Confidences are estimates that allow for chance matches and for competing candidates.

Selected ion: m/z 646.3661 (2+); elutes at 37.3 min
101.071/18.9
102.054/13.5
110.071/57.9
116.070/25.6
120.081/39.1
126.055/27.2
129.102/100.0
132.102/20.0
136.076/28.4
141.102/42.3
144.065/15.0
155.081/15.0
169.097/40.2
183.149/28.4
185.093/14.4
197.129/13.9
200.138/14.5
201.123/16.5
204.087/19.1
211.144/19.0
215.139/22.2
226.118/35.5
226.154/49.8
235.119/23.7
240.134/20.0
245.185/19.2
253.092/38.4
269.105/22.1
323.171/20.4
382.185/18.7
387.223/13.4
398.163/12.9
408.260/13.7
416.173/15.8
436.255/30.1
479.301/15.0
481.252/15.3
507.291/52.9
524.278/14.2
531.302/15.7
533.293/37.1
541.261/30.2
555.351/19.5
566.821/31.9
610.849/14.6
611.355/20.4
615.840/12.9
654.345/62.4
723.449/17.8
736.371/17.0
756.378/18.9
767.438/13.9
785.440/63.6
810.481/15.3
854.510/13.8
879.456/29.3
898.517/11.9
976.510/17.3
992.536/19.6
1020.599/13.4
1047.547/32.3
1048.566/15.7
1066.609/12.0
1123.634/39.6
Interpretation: APGPALPKEDALL - 99%
Chemical formula: C59H98N14O18 | Mass error: -0.5 ppm | Share of listed intensity explained: 38% | Bonds covered: 9 of 12 | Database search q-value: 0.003 | Measured neutral mass: 1290.718 Da
Explained peaks:
- imm(E), 102.054
- y1, 132.102
- a2, 141.102
- b2, 169.097
- b3, 226.118
- y2, 245.185
- b4, 323.171
- internal-PGPAL, 436.255
- a6, 479.301
- b6, 507.291
- b11^2+, 524.278
- internal-PKEDA, 541.261
- y12^2+, 610.849
- y12^2+ isotope, 611.355
- internal-PKEDAL, 654.345
- y7, 785.440
- y8, 898.517
- b10, 976.510
- b11, 1047.547
- y10, 1066.609
- y11, 1123.634

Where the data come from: The origin of the sample is Diaphorina citri. No protease digestion was performed before the peptides were measured. Data were collected on Orbitrap Fusion Lumos.